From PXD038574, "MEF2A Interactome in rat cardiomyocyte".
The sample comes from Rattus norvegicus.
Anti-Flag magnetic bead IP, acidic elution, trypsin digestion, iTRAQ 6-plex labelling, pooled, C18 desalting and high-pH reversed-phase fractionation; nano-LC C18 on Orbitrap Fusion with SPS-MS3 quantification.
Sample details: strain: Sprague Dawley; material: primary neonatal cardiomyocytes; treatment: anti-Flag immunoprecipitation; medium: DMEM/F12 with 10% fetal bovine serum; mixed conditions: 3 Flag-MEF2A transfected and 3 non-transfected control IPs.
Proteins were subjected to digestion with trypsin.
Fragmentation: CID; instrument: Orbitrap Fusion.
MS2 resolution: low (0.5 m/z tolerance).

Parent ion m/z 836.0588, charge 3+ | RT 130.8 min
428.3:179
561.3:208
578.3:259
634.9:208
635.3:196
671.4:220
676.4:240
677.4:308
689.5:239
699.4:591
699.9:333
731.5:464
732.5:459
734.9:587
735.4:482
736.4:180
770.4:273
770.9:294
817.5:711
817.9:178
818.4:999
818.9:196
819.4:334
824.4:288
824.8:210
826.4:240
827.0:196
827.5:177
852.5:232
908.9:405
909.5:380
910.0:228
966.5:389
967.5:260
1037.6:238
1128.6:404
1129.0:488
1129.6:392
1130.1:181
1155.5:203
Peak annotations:
561.3 y5
689.5 y6
852.5 y7
966.5 y8
1037.6 y9
1155.5 b7
699.4 b9^2+
734.9 b10^2+
770.4 b11^2+
908.9 b13^2+
428.3 y4-H2O
671.4 y6-H2O
818.4 b12-H2O^2+
1128.6 b17-H2O^2+
967.5 y8 M+1
Proposed sequence: (+304.21)-EMEENFALEAANYQDTIGR via the M+1 peak 0.85
Elemental formula: C100[13C]7H165N28[15N]O38S; Calculated monoisotopic mass: 2504.1796 Da; Bond coverage: 7 of 18; Protein match: Vimentin (Vim, P31000); Residues: 346-364